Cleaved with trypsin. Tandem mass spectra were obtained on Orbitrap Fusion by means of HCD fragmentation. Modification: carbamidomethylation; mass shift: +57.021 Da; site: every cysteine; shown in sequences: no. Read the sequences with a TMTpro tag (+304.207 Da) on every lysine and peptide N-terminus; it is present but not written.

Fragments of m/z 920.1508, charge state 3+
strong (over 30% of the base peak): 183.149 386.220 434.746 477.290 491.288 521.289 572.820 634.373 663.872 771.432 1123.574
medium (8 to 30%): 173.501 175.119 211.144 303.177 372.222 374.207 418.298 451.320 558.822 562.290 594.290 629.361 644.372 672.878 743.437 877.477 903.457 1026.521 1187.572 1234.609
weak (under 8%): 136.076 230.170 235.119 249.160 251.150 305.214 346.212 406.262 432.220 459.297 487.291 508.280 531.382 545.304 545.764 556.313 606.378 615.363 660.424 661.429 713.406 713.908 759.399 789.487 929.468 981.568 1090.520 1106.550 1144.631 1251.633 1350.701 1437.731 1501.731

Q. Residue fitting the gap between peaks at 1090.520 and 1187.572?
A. The gap amounts to 97.052; the matching residue is proline (P) at residue mass 97.053.

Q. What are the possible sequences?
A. TDLHPIYISVQPPSM(ox)DVLEQR
Confidence: 99%

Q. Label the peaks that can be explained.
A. immonium Y 136.076, y1 175.119, internal PI-CO 183.149, internal PI 211.144, internal HP 235.119, internal LH 251.150, y2 303.177, cleaved tag 305.214, internal PIY 374.207, b4^2+ 386.220, b1 406.262, y3 432.220, b5^2+ 434.746, internal PIYI 487.291, b6^2+ 491.288, b2 521.289, y4 545.304, y9^2+ 545.764, y10-CH4SO^2+ 562.290, b7^2+ 572.820, y10^2+ 594.290, a3 606.378, b8^2+ 629.361, b3 634.373, y5 644.372, b9-H2O^2+ 663.872, b9^2+ 672.878, b10-H2O^2+ 713.406, b10-H2O^2+ isotope 713.908, a4 743.437, y6 759.399, b4 771.432, y8-CH4SO 929.468, b6 981.568, y9-CH4SO 1026.521, y9 1090.520, y10-CH4SO 1123.574, b7 1144.631, y10 1187.572, y11-CH4SO 1251.633, y12-CH4SO 1350.701, y13-CH4SO 1437.731, y13 1501.731

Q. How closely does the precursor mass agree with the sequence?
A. Computed m/z 920.1517, giving -1.0 ppm error.

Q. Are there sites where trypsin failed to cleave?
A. Missed cleavages: none.

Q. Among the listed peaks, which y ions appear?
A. y1, y2, y3, y4, y5, y6, y9, y10 and y13.

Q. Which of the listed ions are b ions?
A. b1, b2, b3, b4, b5, b6, b7, b8 and b9.